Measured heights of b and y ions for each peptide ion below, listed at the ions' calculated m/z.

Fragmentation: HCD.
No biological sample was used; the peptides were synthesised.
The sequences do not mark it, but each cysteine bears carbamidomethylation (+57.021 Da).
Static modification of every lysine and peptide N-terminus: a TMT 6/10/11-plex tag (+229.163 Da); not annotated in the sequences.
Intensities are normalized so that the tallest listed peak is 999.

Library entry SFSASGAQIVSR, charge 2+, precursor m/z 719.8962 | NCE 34
175.119=959 (y1);
262.151=230 (y2);
317.202=999 (b1);
361.219=190 (y3);
464.271=470 (b2);
474.303=100 (y4);
551.303=410 (b3);
602.362=60 (y5);
622.340=410 (b4);
673.399=50 (y6);
709.372=340 (b5);
730.421=250 (y7);
766.393=370 (b6);
817.453=350 (y8);
837.430=420 (b7);
888.490=270 (y9);
965.489=799 (b8);
975.522=470 (y10);
1078.573=320 (b9);
1122.590=470 (y11);
1177.641=180 (b10);
1264.673=180 (b11)

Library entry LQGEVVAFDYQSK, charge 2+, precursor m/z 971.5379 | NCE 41
343.254=569 (b1);
376.276=320 (y1);
463.308=390 (y2);
471.313=350 (b2);
528.334=190 (b3);
591.366=200 (y3);
657.377=999 (b4);
754.430=400 (y4);
756.445=599 (b5);
855.514=420 (b6);
869.457=120 (y5);
926.551=260 (b7);
1016.525=120 (y6);
1073.619=60 (b8);
1087.562=170 (y7);
1186.631=90 (y8);
1188.646=210 (b9);
1285.699=40 (y9);
1351.710=30 (b10);
1414.742=10 (y10);
1471.763=30 (y11)

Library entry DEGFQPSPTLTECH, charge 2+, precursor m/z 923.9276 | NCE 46
156.077=999 (y1);
316.107=230 (y2);
345.197=370 (b1);
445.150=30 (y3);
474.240=280 (b2);
531.261=529 (b3);
546.198=40 (y4);
678.330=500 (b4);
806.388=490 (b5);
903.441=20 (b6);
990.473=60 (b7)

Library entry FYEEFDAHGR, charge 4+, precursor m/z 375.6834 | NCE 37
175.119=480 (y1);
185.103=470 (y3++);
220.622=220 (y4++);
232.140=739 (y2);
278.135=170 (y5++);
351.670=100 (y6++);
369.199=559 (y3);
440.236=999 (y4);
540.302=300 (b2);
555.263=719 (y5);
669.345=20 (b3);
702.332=280 (y6);
798.387=10 (b4);
831.374=70 (y7)

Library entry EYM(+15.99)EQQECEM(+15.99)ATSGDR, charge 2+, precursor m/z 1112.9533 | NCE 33
175.119=879 (y1);
290.146=40 (y2);
347.167=220 (y3);
359.213=999 (b1);
434.199=240 (y4);
522.276=649 (b2);
535.247=220 (y5);
606.284=250 (y6);
669.312=80 (b3);
753.320=90 (y7);
798.354=200 (b4);
926.413=170 (b5);
1042.393=130 (y9);
1054.471=190 (b6);
1183.514=200 (b7);
1299.494=90 (y11);
1343.545=50 (b8);
1472.587=80 (b9)

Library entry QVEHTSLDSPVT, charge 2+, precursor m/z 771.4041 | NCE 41
110.071=280 (imm. H);
120.066=20 (y1);
219.134=50 (y2);
316.187=60 (y3);
358.229=310 (b1);
456.243=100 (b6++);
457.297=280 (b2);
570.298=120 (b8++);
586.340=999 (b3);
613.814=30 (b9++);
631.330=20 (y6);
723.399=340 (b4);
824.446=110 (b5);
911.478=70 (b6);
1139.589=100 (b8);
1226.621=30 (b9)

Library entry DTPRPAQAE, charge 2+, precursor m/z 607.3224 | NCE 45
148.060=448 (y1);
219.098=179 (y2);
345.197=999 (b1);
347.156=77 (y3);
350.203=269 (b4++);
434.248=64 (b6++);
446.245=922 (b2);
515.246=346 (y5);
543.298=320 (b3);
671.347=51 (y6);
768.400=423 (y7);
867.489=38 (b6);
869.448=897 (y8)

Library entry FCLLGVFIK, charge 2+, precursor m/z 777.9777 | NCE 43
376.276=909 (y1);
377.239=539 (b1);
489.360=370 (y2);
537.269=999 (b2);
636.428=539 (y3);
650.353=599 (b3);
763.437=400 (b4);
792.518=410 (y5);
820.459=649 (b5);
905.602=200 (y6);
919.527=330 (b6);
1066.596=180 (b7);
1179.680=70 (b8)

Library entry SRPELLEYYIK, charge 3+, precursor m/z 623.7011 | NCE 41
237.155=70 (b2++);
285.682=20 (b3++);
317.202=40 (b1);
350.203=500 (b4++);
376.276=999 (y1);
406.745=190 (b5++);
463.287=210 (b6++);
473.303=120 (b2);
489.360=669 (y2);
527.808=819 (b7++);
570.356=20 (b3);
609.340=380 (b8++);
652.423=480 (y3);
690.872=150 (b9++);
699.399=160 (b4);
747.414=20 (b10++);
812.483=60 (b5);
815.486=280 (y4);
925.567=70 (b6);
944.529=160 (y5);
1054.609=340 (b7);
1057.613=70 (y6);
1170.697=20 (y7);
1217.673=140 (b8);
1380.736=100 (b9);
1396.792=30 (y9)

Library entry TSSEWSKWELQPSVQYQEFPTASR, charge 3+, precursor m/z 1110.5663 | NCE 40
175.119=270 (y1);
262.151=70 (y2);
266.148=90 (y5++);
331.218=220 (b1);
333.188=80 (y3);
418.250=170 (b2);
434.236=30 (y4);
505.282=150 (b3);
531.289=450 (y5);
632.851=400 (b7++);
634.325=559 (b4);
678.357=500 (y6);
725.890=270 (b8++);
790.411=999 (b9++);
807.400=170 (y7);
820.404=230 (b5);
846.953=300 (b10++);
907.436=180 (b6);
910.983=480 (b11++);
935.458=200 (y8);
1003.025=60 (b13++);
1052.559=30 (b14++);
1098.521=250 (y9);
1116.589=30 (b15++);
1226.580=220 (y10);
1264.694=90 (b7);
1325.648=110 (y11);
1412.680=80 (y12);
1450.773=40 (b8);
1509.733=529 (y13);
1579.816=60 (b9);
1637.792=70 (y14);
1692.900=20 (b10);
1750.876=60 (y15)

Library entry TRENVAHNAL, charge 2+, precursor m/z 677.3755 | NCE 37
317.182=20 (y3);
415.240=70 (b5++);
450.759=240 (b6++);
454.241=110 (y4);
519.288=649 (b7++);
525.278=20 (y5);
576.310=999 (b8++);
611.828=270 (b9++);
616.362=30 (b3);
730.405=30 (b4);
829.473=110 (b5);
900.510=410 (b6);
1037.569=80 (b7)

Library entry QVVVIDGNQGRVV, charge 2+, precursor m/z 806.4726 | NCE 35
217.155=20 (y2);
358.229=669 (b1);
430.277=20 (y4);
457.297=470 (b2);
556.366=470 (b3);
558.336=30 (y5);
655.434=400 (b4);
698.399=110 (b11++);
729.400=999 (y7);
747.933=20 (b12++);
768.518=150 (b5);
844.427=110 (y8);
883.545=330 (b6);
940.567=30 (b7);
957.511=140 (y9);
1054.609=40 (b8);
1056.580=160 (y10);
1155.648=180 (y11);
1239.689=20 (b10);
1254.716=120 (y12)

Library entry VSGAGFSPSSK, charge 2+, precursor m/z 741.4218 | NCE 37
329.239=619 (b1);
376.276=410 (y1);
416.271=260 (b2);
463.308=220 (y2);
473.292=230 (b3);
544.329=290 (b4);
550.340=90 (y3);
601.351=340 (b5);
647.393=999 (y4);
734.425=460 (y5);
748.419=360 (b6);
835.451=420 (b7);
881.493=170 (y6);
938.514=300 (y7);
1009.552=90 (y8);
1019.536=60 (b9);
1066.573=170 (y9);
1106.568=50 (b10);
1153.605=470 (y10)